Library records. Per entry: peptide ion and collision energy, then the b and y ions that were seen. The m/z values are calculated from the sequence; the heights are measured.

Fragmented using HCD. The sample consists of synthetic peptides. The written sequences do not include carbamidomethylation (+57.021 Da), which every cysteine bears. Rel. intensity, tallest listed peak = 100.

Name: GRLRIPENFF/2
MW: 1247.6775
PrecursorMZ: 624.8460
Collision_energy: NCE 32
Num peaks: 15
166.086 80 y1
214.130 20 b2
313.155 59 y2
347.230 7 b6++
411.751 93 b7++
427.198 8 y3
468.772 100 b8++
483.315 22 b4
542.307 49 b9++
596.399 18 b5
653.293 56 y5
766.377 9 y6
822.494 10 b7
922.478 15 y7
1035.562 52 y8

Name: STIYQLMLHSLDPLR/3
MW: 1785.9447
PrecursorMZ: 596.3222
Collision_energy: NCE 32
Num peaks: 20
175.119 13 y1
189.087 28 b2
302.171 5 b3
385.256 100 y3
419.233 14 y7++
475.775 7 y8++
500.283 8 y4
541.295 9 y9++
597.837 24 y10++
613.367 8 y5
644.342 2 b11++
661.866 16 y11++
700.399 35 y6
743.398 70 y12++
799.940 21 y13++
837.458 40 y7
950.542 23 y8
1081.582 22 y9
1194.666 15 y10
1322.725 2 y11

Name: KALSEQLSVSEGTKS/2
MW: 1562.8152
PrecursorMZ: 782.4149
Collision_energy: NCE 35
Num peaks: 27
106.050 4 y1
200.139 37 b2
234.145 100 y2
313.223 47 b3
335.193 24 y3
392.214 69 y4
400.255 22 b4
521.257 37 y5
529.298 33 b5
608.289 99 y6
626.307 23 y12++
657.357 32 b6
707.357 30 y7
729.894 11 b14++
770.441 43 b7
794.389 68 y8
857.473 27 b8
907.473 39 y9
956.541 26 b9
1043.573 13 b10
1164.574 17 y11
1172.616 8 b11
1229.637 8 b12
1251.606 37 y12
1330.685 10 b13
1364.690 16 y13
1435.728 10 y14